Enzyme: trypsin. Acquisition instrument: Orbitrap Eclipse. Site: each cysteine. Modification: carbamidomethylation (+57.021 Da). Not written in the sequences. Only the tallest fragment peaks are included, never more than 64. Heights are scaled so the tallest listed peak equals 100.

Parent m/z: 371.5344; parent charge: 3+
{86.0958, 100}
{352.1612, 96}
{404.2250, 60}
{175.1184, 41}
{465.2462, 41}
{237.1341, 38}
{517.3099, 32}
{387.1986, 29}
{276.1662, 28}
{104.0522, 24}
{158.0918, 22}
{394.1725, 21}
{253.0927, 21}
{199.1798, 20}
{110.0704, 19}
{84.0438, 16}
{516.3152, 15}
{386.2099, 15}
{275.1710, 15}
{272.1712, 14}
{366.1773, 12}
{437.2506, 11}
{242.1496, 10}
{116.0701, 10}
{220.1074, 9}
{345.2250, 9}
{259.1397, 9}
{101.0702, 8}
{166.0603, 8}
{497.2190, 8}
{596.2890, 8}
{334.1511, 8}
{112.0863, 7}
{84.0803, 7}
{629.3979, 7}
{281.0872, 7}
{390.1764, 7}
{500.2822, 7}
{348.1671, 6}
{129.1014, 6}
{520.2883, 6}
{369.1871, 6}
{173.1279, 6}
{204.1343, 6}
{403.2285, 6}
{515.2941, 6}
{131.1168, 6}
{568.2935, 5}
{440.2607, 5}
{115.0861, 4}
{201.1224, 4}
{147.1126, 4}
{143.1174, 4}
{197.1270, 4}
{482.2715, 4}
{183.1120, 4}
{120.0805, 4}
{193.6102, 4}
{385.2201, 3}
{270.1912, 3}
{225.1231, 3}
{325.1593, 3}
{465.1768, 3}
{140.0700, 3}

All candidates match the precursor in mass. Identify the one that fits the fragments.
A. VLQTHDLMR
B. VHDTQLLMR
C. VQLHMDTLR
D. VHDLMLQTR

Best fit: D
Matching b and y ions: 2 for A, 4 for B, 1 for C and 8 for D.

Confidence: almost certain, 99%
Explained peaks: 84.0438 -> imm(Q-NH3), 86.0958 -> imm(L/I), 101.0702 -> imm(Q), 104.0522 -> imm(M), 110.0704 -> imm(H), 112.0863 -> imm(R-NH3), 158.0918 -> y1-NH3, 175.1184 -> y1, 193.6102 -> y3-H2O^2, 237.1341 -> b2, 242.1496 -> internal LQ, 253.0927 -> internal HD, 259.1397 -> y2-NH3, 276.1662 -> y2, 334.1511 -> b3-H2O, 352.1612 -> b3, 366.1773 -> internal HDL, 386.2099 -> y3-H2O, 387.1986 -> y3-NH3, 404.2250 -> y3, 437.2506 -> a4, 465.2462 -> b4, 497.2190 -> internal HDLM, 500.2822 -> y4-NH3, 517.3099 -> y4, 568.2935 -> a5, 596.2890 -> b5